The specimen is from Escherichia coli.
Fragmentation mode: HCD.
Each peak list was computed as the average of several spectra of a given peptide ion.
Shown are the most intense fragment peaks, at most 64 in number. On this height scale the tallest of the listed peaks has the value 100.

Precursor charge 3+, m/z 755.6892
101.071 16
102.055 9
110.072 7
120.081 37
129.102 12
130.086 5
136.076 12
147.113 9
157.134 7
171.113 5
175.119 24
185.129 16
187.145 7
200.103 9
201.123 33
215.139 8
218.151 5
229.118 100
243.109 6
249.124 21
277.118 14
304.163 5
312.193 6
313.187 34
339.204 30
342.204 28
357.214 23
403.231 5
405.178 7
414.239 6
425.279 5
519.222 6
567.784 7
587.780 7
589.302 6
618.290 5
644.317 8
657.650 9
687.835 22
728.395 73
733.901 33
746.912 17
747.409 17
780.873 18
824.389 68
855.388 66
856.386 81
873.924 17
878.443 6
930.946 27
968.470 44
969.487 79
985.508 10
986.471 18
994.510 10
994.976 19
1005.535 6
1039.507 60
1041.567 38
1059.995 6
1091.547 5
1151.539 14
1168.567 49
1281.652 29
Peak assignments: 175.119 y1, 304.163 y2, 589.302 y4, 587.780 y10^2+, 644.317 y11^2+, 687.835 y12^2+, 780.873 y13^2+, 824.389 y14^2+, 873.924 y15^2+, 930.946 y16^2+, 994.976 y17^2+, 277.118 b2, 405.178 b3, 519.222 b4, 618.290 b5, 986.471 y17-NH3^2+, 249.124 a2, 101.071 Imm-Q, 102.055 Imm-E, 120.081 Imm-F
Possible sequences:
1. FEQNVSWSLGALNDDERER (very high, 99%)
Formula: C96H145N29O35
Bond coverage: 11 of 18
Residues whose order the peaks leave open: F1-E2, G10-D15, E16-R17